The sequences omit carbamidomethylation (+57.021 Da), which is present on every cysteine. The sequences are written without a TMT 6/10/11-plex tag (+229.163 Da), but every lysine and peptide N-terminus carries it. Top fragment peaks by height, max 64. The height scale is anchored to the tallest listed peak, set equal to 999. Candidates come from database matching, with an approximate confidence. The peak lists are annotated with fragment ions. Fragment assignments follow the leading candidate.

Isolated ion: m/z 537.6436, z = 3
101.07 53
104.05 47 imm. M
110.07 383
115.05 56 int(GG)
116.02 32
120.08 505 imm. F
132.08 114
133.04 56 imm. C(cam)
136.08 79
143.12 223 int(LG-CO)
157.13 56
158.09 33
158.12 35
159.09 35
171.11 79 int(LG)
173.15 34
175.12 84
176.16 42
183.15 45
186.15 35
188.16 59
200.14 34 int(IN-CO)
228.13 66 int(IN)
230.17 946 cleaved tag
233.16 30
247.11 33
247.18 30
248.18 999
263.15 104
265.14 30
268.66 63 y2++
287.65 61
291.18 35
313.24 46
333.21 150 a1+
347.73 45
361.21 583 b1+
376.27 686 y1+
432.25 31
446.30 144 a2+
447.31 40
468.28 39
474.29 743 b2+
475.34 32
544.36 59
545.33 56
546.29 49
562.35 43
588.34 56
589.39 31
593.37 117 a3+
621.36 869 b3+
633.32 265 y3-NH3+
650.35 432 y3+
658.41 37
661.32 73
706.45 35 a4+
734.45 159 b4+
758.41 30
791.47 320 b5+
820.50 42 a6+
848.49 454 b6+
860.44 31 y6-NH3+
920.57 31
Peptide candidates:
1. MIFLGGINCK (possible)
2. MIFIGGINCK (possible)
I/L variants: identical fragment masses.
Observed mass: 1609.909 Da

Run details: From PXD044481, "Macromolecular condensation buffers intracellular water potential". In terms of species, the sample is from Mus musculus. Sample details: material: primary lung fibroblasts; tmt channels: control, hypoosmotic, hyperosmotic, low temperature, high temperature (duplicates) mixed in one run. The digest was prepared with trypsin. Mass spectrometer: Q Exactive. Fragmentation method: HCD.